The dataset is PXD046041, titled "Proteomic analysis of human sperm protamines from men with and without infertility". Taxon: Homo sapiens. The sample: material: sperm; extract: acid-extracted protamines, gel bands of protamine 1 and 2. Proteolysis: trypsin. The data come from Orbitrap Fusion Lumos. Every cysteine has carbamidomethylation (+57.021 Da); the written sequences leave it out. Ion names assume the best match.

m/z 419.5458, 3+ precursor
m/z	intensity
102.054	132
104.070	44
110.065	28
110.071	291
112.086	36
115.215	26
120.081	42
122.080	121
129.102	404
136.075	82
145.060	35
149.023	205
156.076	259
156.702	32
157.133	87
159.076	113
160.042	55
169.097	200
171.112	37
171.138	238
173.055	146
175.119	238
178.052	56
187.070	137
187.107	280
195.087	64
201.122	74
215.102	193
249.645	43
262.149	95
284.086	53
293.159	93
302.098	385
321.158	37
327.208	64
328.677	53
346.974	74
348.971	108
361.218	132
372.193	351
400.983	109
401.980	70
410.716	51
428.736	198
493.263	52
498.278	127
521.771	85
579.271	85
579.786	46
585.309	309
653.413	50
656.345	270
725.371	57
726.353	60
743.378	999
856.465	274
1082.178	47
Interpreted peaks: y1 +R = 175.119, y2 +S = 262.149, y3 +V = 361.218, y4 +H = 498.278, y4^2+ = 249.645, y5 +S = 585.309, y5^2+ = 293.159, y6 +A = 656.345, y6^2+ = 328.677, y7 +S = 743.378, y7^2+ = 372.193, y8 +I = 856.465, y8^2+ = 428.736, y9^2+ +E = 493.263, y10^2+ +G = 521.771, b2 +VD = 215.102, y7-H2O = 725.371, y7-NH3 = 726.353, a2 = 187.107, int DG-CO = 145.060, int SA = 159.076, int DG = 173.055, int GE = 187.070, int IS = 201.122, int DGE-H2O = 284.086, int DGE = 302.098, immonium E = 102.054, immonium H = 110.071, immonium R-NH3 = 112.086
Peptide call: VDGEISASHVSR
Confidence in the match: 99%
Molecular formula: C51H85N17O20
Error: -0.1 ppm
Share of listed intensity explained: 66%
Backbone bonds with an ion: 10 of 11
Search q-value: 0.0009
From protein: Ropporin-1A (ROPN1, Q9HAT0)
Location: 171-182
Order not shown by the fragments: V1-D2